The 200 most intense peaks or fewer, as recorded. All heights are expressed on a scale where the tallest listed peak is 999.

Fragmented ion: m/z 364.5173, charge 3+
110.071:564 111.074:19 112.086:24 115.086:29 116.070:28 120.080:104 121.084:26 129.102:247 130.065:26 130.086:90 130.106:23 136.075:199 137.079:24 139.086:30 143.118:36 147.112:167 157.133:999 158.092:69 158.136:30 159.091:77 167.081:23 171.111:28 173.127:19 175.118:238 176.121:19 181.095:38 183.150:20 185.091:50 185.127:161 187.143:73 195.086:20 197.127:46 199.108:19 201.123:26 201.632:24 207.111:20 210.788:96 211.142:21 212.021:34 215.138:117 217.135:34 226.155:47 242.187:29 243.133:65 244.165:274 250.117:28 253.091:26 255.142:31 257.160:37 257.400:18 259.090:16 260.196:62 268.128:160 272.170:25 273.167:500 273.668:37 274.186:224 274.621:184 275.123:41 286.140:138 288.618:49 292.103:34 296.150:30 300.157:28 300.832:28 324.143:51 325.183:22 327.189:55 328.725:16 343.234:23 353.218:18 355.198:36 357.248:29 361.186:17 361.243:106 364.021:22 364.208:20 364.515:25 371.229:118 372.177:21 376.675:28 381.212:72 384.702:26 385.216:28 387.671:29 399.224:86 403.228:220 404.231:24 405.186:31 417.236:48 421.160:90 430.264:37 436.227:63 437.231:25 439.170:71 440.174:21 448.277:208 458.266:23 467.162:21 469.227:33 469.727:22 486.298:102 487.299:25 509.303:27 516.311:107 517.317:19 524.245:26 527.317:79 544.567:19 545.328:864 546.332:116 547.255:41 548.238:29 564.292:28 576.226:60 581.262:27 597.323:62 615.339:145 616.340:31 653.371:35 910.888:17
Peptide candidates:
  HWDHIEVR: firm, 99%
Mods: none | Molecular formula: C49H70N16O13 | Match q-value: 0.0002 | Precursor neutral mass: 1090.530 Da | Residues whose order the peaks leave open: H1-W2
Peaks accounted for:
- imm H, 110.071
- imm H M+1, 111.074
- imm R-NH3, 112.086
- y1-NH3, 158.092
- imm W, 159.091
- y1, 175.118
- y1 M+1, 176.121
- y2-NH3, 257.160
- y2, 274.186
- b4++, 288.618
- a2, 296.150
- b2, 324.143
- y5++, 327.189
- parent+++, 364.515
- y6++, 384.702
- y3-H2O, 385.216
- y3, 403.228
- y3 M+1, 404.231
- b3-H2O, 421.160
- b3, 439.170
- b3 M+1, 440.174
- y7-NH3++, 469.227
- y7-NH3++ M+1, 469.727
- y4, 516.311
- y4 M+1, 517.317
- a4, 548.238
- b4, 576.226
- y5, 653.371

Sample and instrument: The protease used was trypsin. Run on Q Exactive HF.